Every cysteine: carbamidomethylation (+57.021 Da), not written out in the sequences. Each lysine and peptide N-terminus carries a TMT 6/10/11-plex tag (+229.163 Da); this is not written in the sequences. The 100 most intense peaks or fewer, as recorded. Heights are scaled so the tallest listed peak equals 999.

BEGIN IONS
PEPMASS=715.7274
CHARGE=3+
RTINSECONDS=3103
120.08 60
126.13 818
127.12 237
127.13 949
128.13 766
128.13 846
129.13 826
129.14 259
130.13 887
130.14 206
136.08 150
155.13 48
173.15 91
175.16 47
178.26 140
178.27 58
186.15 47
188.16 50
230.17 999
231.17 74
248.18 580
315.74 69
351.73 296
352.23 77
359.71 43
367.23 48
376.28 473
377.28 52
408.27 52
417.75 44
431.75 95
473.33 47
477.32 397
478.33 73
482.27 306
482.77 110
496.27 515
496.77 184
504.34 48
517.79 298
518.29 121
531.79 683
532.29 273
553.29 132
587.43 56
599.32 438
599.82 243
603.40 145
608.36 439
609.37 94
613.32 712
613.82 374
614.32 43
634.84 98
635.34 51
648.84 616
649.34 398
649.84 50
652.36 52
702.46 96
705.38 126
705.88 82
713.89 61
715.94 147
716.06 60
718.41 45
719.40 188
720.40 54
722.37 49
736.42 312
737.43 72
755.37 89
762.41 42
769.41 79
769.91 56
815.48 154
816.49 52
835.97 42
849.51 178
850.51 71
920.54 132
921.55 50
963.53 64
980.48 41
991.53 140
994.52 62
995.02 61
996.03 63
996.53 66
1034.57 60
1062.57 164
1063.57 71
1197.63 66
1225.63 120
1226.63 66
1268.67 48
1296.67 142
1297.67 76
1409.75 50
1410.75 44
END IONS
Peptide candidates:
1) KDCEAYALQMTK: 99%
Theoretical neutral mass: 2144.1578 Da | Matched intensity: 78% | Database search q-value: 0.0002 | Precursor neutral mass: 2144.160 Da | Order not shown by the fragments: none
Marked peaks: 230.17 [whole tag] | 127.13 [tag reporter] | 130.13 [tag reporter] | 128.13 [tag reporter] | 129.13 [tag reporter] | 126.13 [tag reporter] | 128.13 [tag reporter] | 613.32 [b6++] | 531.79 [b5++] | 648.84 [b7++] | 496.27 [b4++] | 376.28 [y1+] | 608.36 [y3+] | 649.34 [b7++ isotope] | 477.32 [y2+] | 613.82 [b6++ isotope] | 736.42 [y4+] | 351.73 [b2++] | 532.29 [b5++ isotope] | 129.14 [tag reporter] | 127.12 [tag reporter] | 130.14 [tag reporter] | 719.40 [y4-NH3+] | 496.77 [b4++ isotope] | 849.51 [y5+] | 1062.57 [b5+] | 136.08 [imm Y] | 1296.67 [b7+] | 991.53 [b4+] | 920.54 [y6+] | 705.38 [b8++] | 1225.63 [b6+] | 702.46 [b2+] | 431.75 [b3++] | 609.37 [y3+ isotope] | 705.88 [b8++ isotope] | 769.41 [b9++] | 352.23 [b2++ isotope] | 1297.67 [b7+ isotope] | 231.17 [whole tag isotope] | 478.33 [y2+ isotope] | 737.43 [y4+ isotope] | 1063.57 [b5+ isotope] | 850.51 [y5+ isotope] | 1197.63 [a6+] | 1226.63 [b6+ isotope] | 963.53 [a4+] | 1034.57 [a5+] | 769.91 [b9++ isotope] | 587.43 [b1+] | 720.40 [y4-NH3+ isotope] | 377.28 [y1+ isotope] | 1409.75 [b8+] | 921.55 [y6+ isotope] | 649.84 [b7++ 2nd isotope] | 1268.67 [a7+] | 718.41 [y4-H2O+] | 1410.75 [b8+ isotope] | 359.71 [y4-H2O++] | 614.32 [b6++ 2nd isotope]

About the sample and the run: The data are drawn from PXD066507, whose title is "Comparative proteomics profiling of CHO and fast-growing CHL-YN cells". The sample comes from Cricetulus griseus. Sample details: tmt channels: CHO-K1-IgG cells, CHL-YN-IgG cells, lung tissue (triplicates); fraction: 12. The peptides result from digestion with trypsin. Instrument used: Orbitrap Fusion Lumos. Fragmentation used: HCD.